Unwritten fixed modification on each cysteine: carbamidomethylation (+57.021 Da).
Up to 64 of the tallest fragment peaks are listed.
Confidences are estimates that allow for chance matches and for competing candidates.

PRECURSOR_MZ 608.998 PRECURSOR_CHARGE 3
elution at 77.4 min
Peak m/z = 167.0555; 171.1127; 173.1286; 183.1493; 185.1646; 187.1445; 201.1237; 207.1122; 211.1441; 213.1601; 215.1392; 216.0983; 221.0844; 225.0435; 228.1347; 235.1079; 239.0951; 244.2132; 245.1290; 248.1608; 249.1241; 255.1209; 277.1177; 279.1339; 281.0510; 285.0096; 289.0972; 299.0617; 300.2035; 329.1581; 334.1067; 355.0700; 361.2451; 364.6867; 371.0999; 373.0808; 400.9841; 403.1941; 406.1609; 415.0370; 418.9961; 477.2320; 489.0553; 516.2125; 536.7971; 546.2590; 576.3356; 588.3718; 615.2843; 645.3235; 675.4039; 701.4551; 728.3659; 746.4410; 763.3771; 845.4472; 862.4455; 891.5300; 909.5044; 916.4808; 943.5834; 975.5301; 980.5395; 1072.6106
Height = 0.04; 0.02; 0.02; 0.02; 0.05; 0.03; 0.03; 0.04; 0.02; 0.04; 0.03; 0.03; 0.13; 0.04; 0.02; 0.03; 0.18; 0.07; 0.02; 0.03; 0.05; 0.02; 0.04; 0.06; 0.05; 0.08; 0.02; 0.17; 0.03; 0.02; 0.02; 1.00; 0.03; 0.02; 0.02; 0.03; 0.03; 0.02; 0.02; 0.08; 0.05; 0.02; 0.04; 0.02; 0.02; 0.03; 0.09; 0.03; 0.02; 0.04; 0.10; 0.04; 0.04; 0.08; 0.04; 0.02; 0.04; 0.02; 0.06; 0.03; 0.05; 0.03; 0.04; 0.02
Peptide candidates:
* VLADM[+15.9949]VTVAYAVSQITK 99%
Molecular formula: C81H137N19O26S
Explained intensity: 18%
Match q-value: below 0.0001
Source protein: Phosphoglucomutase (PGM, O15820)
Residues: 526-542
Species: Entamoeba histolytica
Observed mass: 1823.972 Da
Order not fixed by the main ion series: V1-L2, A3-M5, T7-V8, S13-Q14, T16-K17
Labelled peaks: 248.16: y2, 361.25: y3, 576.34: y5, 675.40: y6, 746.44: y7, 909.50: y8, 980.54: y9, 213.16: b2, 546.26: b5, 645.32: b6, 845.45: b8, 916.48: b9, 728.37: b7-H2O, 185.16: a2

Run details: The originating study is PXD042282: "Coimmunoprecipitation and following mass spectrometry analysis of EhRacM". The specimen is from Entamoeba histolytica HM-1:IMSS. Enzymatic digestion was performed using trypsin. The spectra were recorded on Orbitrap Fusion Lumos.